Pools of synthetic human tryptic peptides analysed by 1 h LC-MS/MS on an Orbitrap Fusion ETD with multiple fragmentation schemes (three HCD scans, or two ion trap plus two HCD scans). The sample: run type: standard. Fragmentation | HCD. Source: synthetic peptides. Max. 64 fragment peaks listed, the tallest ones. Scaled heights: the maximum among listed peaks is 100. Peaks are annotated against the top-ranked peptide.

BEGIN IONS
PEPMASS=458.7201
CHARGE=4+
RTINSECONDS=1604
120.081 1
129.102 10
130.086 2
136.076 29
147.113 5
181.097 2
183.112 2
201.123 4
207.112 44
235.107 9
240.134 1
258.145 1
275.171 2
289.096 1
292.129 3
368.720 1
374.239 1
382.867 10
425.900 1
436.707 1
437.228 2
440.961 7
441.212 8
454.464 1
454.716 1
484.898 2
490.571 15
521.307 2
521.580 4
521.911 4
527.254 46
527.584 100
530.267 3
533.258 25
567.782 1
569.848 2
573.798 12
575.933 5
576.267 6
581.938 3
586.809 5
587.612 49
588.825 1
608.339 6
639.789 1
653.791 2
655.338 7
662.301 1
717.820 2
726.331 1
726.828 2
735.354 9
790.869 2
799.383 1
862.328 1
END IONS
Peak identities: {"587.612": "y13^3", "207.112": "a2", "136.076": "Y immonium", "533.258": "y12^3", "490.571": "y11^3", "129.102": "y1-18", "235.107": "b2", "735.354": "y11^2", "441.212": "y13^4 13C", "440.961": "y13^4", "655.338": "y10^2", "608.339": "y5", "147.113": "y1", "586.809": "y9^2", "530.267": "y8^2", "292.129": "int YQ", "437.228": "y10^3", "130.086": "y1-17", "521.307": "y4", "790.869": "y12-17^2", "275.171": "y2", "258.145": "y2-17", "374.239": "y3", "120.081": "F immonium", "454.464": "precursor-17^4", "289.096": "int QC(cam)", "799.383": "y12^2", "368.720": "y6^2", "454.716": "precursor-17^4 13C"}
Candidate: AYQC(cam)HLC(cam)YKSFVQK (confident)
Modified residues: carbamidomethylation on C4 and carbamidomethylation on C7
Elemental formula: C82H122N22O22S2
Monoisotopic mass: 1830.8545 Da
Matched intensity: 54%
Order taken from the database: C7-Y8